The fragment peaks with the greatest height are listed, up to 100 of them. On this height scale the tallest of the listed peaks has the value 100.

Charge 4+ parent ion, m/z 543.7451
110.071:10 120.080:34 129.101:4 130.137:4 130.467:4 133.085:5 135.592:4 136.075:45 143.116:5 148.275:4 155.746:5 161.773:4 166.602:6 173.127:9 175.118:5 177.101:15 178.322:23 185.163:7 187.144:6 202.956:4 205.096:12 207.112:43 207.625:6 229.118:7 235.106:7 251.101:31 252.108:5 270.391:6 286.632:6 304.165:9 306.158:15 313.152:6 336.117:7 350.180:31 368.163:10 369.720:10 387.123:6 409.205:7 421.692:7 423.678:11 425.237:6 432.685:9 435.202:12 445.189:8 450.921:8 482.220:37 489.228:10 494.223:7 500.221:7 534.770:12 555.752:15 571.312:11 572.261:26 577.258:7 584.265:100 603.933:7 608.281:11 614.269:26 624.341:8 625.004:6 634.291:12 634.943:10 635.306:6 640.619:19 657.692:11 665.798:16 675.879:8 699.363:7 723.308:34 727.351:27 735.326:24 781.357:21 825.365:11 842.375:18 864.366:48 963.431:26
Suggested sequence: SFQHGGIN(+0.98)YGFVEYHEMR
Reliability: 99%
Precursor error: -0.8 ppm; Backbone bonds with an ion: 15 of 17; Measured neutral mass: 2170.951 Da; Residues the ladder does not order: S1-F2
Annotated peaks:
175.118,y1
306.158,y2
435.202,y3
572.261,y4
286.632,y4^2
735.326,y5
368.163,y5^2
864.366,y6
432.685,y6^2
963.431,y7
482.220,y7^2
555.752,y8^2
584.265,y9^2
665.798,y10^2
723.308,y11^2
603.933,y15^3
235.106,b2
500.221,b4
614.269,b6
727.351,b7
842.375,b8
421.692,b8^2
423.678,y6-18^2
494.223,b9-18^2
207.112,a2
177.101,internal GF-28
205.096,internal GF
229.118,internal IN(+0.98)
252.108,internal HGG
304.165,internal GFV
336.117,internal N(+0.98)YG
110.071,Imm-H
120.080,Imm-F
136.075,Imm-Y

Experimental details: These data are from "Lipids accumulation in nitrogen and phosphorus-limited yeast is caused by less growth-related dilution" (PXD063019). The study's record names Yarrowia lipolytica and Rhodotorula toruloides. The digest was prepared with trypsin. Fragmentation | HCD.